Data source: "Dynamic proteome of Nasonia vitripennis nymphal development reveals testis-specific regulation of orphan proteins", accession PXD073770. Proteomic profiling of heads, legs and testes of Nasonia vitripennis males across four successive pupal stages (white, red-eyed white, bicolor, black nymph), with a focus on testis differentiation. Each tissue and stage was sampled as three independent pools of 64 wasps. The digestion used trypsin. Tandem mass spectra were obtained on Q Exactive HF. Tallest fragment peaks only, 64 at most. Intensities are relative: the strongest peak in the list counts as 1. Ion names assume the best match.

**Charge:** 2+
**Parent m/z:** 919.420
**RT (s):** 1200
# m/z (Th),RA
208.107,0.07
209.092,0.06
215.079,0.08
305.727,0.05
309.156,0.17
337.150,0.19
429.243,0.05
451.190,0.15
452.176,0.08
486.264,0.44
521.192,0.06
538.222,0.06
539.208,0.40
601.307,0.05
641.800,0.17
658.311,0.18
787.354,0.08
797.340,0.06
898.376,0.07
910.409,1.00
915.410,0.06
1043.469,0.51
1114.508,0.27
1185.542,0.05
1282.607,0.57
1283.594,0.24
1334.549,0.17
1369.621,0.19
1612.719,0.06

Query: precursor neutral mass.
1836.825 Da, found by subtracting 1.00728 from the m/z and multiplying the difference by 2.

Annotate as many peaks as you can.
precursor-H2O++ (910.409), y11 (1043.469), y5 (486.264), b6-NH3 (539.208), y12 (1114.508), y15 (1369.621), b4-NH3 (337.150), y7 (658.311), y14++ (641.800), b15-H2O (1334.549), b5-H2O (451.190), y8 (787.354), b5-NH3 (452.176), b2-H2O (208.107), b6-H2O (538.222), b2-NH3 (209.092), y9 (915.410), y18 (1612.719), y13 (1185.542), y4 (429.243)

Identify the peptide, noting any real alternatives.
QPGADSPAAGAQEGDGPNAK
Probability: 0.99

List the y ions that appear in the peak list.
y4, y5, y7, y8, y9, y11, y12, y13, y14, y15 and y18.

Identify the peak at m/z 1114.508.
Assignment for m/z 1114.508: y12, i.e. the last 12 residues (AGAQEGDGPNAK), charge 1+.

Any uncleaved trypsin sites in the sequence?
There are none.